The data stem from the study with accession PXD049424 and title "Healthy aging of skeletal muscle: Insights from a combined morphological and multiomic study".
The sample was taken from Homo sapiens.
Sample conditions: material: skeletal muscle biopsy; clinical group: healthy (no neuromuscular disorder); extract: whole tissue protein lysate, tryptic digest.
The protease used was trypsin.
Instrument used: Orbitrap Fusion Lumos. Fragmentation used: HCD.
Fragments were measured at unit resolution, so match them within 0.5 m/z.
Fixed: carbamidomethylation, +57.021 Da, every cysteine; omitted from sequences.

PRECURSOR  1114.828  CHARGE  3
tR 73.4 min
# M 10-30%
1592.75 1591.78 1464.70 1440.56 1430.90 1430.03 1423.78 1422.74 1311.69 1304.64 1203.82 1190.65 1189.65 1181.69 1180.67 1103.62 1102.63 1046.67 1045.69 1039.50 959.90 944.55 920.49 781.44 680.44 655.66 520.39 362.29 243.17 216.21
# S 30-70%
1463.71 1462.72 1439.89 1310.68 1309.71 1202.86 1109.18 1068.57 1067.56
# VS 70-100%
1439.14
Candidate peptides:
- FSFHDNTAFLEISQLEGTDSGTYTCSATNK with an M+1 precursor 0.40
- FSFHDNTAFLEISQ[+0.9840]LEGTDSGTYTCSATNK 0.35
- FSFHDN[+0.9840]TAFLEISQLEGTDSGTYTCSATNK 0.05
Neutral mass: 3341.462 Da (M+1 peak)
Interpreted peaks (top candidate):
ion	m/z
y2-H2O	243.17
y3	362.29
y5	520.39
b11²⁺	655.66
y6	680.44
y7	781.44
b8	920.49
y8	944.55
a9	1039.50
y9	1045.69
b9	1067.56
b9+i	1068.57
y10	1102.63
y10+i	1103.62
b10	1180.67
y11	1189.65
y11+i	1190.65
y22-H2O²⁺	1202.86
y12	1304.64
b11	1309.71
b11+i	1310.68
b12	1422.74
b12+i	1423.78
y14	1462.72
y14+i	1463.71
y15	1591.78
y15+i	1592.75